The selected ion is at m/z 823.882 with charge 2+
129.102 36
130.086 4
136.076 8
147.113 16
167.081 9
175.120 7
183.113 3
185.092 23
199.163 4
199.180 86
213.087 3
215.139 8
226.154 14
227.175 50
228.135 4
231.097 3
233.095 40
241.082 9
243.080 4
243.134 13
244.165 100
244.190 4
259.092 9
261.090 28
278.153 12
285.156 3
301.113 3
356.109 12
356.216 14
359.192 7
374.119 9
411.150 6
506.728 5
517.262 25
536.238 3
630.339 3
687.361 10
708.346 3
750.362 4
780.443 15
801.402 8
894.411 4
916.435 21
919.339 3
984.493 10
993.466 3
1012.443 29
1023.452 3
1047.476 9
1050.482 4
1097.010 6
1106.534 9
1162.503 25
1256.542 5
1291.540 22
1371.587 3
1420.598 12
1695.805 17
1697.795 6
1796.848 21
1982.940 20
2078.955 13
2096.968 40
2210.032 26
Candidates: {"LLEEDMDNGLSADPK": 0.99}
Cleavages seen: 12 of 14; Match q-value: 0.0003; Protein: Phosphotransferase (NEMVEDRAFT_v1g9428, A7TC96); Residues: 12-26; Organism: Nematostella vectensis; Precursor neutral mass: 1645.749 Da; Residues whose order the peaks leave open: S11-A12
Fragment ions: 129.102 y1-H2O; 130.086 y1-NH3; 147.113 y1; 185.092 DP-CO internal; 199.180 a2; 213.087 DP internal; 215.139 LE-CO internal; 226.154 y2-H2O; 227.175 b2; 231.097 EE-CO internal; 241.082 EE-H2O internal; 243.134 LE internal; 244.165 y2; 259.092 EE internal; 285.156 NGL internal; 356.109 EED-H2O internal; 356.216 b3; 359.192 y3; 374.119 EED internal; 517.262 y5; 630.339 y6; 687.361 y7; 801.402 y8; 916.435 y9; 1047.476 y10; 1162.503 y11; 1291.540 y12; 1420.598 y13

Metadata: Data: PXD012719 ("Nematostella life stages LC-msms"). The sample material stems from Nematostella vectensis. Proteolytic enzyme: trypsin. Instrument | Q Exactive. Charge deconvolution was applied to those fragments whose charge was readable.